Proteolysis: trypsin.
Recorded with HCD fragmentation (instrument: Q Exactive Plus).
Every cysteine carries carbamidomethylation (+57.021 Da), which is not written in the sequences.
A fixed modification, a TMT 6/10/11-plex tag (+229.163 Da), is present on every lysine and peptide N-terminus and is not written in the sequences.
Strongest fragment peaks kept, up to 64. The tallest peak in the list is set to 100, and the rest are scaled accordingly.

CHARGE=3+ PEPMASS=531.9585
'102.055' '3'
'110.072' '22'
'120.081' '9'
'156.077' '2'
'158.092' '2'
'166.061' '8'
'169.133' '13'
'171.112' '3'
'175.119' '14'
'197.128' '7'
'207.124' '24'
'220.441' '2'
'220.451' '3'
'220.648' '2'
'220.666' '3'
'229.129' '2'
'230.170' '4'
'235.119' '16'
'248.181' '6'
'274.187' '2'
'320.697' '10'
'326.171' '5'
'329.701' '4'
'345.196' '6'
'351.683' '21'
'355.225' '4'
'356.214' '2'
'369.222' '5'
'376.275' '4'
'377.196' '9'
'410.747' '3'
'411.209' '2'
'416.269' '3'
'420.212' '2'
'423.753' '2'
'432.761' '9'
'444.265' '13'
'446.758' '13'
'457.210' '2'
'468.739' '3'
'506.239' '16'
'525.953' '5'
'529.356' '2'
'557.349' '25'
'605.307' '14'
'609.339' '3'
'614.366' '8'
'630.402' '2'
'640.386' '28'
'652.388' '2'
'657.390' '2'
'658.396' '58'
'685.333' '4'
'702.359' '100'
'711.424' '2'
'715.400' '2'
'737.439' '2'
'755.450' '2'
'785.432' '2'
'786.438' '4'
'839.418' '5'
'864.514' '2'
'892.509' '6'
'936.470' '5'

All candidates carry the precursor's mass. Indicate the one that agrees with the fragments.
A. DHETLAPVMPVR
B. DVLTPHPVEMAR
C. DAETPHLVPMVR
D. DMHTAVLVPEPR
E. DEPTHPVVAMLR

Select B (DVLTPHPVEMAR).

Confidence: very high, 99%
Labelled peaks:
102.055 → imm. E
110.072 → imm. H
158.092 → y1-NH3
169.133 → int PV-CO
175.119 → y1
197.128 → int PV
207.124 → int PH-CO
229.129 → y2-NH3
230.170 → whole tag
235.119 → int PH
326.171 → int PVE
345.196 → b1
351.683 → y6^2
377.196 → y3
411.209 → y7-H2O^2
416.269 → a2
420.212 → y7^2
444.265 → b2
446.758 → b6^2
457.210 → int PVEM
468.739 → y8^2
506.239 → y4
525.953 → prec-H2O^3
529.356 → a3
557.349 → b3
605.307 → y5
609.339 → b9^2
630.402 → a4
640.386 → b4-H2O
658.396 → b4
685.333 → y6-NH3
702.359 → y6
737.439 → b5-H2O
755.450 → b5
839.418 → y7
864.514 → a6
892.509 → b6
936.470 → y8